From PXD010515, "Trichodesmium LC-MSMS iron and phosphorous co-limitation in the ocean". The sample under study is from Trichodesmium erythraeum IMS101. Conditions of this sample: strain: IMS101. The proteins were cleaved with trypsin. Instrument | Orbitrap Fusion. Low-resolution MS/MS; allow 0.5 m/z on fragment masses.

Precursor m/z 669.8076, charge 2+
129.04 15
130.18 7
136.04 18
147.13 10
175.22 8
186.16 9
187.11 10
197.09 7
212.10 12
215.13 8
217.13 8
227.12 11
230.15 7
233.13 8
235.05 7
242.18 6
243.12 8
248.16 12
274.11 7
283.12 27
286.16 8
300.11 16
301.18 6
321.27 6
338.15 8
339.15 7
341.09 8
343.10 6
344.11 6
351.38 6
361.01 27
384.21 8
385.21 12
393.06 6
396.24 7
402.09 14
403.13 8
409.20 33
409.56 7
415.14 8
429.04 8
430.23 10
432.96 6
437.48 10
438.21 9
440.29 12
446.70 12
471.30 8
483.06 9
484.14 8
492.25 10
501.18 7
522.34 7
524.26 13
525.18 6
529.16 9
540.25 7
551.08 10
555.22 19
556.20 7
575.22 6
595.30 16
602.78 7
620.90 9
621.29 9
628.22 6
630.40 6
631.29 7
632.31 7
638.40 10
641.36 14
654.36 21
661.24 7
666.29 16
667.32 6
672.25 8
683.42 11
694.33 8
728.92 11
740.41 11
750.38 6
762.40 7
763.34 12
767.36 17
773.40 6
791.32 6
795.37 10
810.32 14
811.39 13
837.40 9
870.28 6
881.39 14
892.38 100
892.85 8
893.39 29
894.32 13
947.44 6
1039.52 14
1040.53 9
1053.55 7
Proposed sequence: QGNFPEAADAYR, secure
Mods: none; Molecular formula: C58H83N17O20; Monoisotopic mass: 1337.6000 Da; Explained intensity: 30%; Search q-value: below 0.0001; From protein: TPR repeat (Tery_1499, Q115N9); Taxon: Trichodesmium erythraeum; Measured neutral mass: 1337.601 Da
Peak assignments: 136.04 = immonium Y, 175.22 = y1, 186.16 = b2, 283.12 = b3-17, 300.11 = b3, 338.15 = y2, 409.20 = y3, 430.23 = b4-17, 446.70 = y8^2, 524.26 = y4, 525.18 = y4 13C, 595.30 = y5, 666.29 = y6, 667.32 = y6 13C, 795.37 = y7, 892.38 = y8, 1039.52 = y9, 1040.53 = y9 13C